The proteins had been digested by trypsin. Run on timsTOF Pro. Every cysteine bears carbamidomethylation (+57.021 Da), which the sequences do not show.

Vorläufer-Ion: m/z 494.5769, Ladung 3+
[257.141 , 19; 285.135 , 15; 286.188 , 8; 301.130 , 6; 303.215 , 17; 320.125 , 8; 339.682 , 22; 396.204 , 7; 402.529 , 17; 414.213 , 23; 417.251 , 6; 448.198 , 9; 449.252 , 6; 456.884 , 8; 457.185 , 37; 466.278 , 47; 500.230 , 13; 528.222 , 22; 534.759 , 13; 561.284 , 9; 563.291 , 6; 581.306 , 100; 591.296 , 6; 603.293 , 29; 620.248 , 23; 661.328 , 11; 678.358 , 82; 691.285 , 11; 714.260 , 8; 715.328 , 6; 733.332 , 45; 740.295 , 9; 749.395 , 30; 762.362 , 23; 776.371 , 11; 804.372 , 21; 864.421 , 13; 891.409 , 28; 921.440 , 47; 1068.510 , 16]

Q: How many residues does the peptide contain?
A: 12 residues.

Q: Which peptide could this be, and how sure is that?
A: LYHFGDAPDYKR
Certainty: 0.99

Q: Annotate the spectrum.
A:
mz,ion
257.141,internal HF-CO
285.135,internal HF
286.188,y_2-NH3
301.130,internal YH
303.215,y_2
320.125,internal FGD
339.682,y_5(2+)
396.204,b_3-H2O
402.529,y_10(3+)
414.213,b_3
448.198,internal YHF
449.252,y_3-NH3
456.884,y_11(3+)
457.185,internal HFGD
466.278,y_3
534.759,y_9(2+)
561.284,b_4
563.291,y_4-H2O
581.306,y_4
603.293,y_10(2+)
661.328,y_5-NH3
678.358,y_5
715.328,b_6-H2O
733.332,b_6
749.395,y_6
776.371,a_7
804.372,b_7
864.421,y_7
921.440,y_8
1068.510,y_9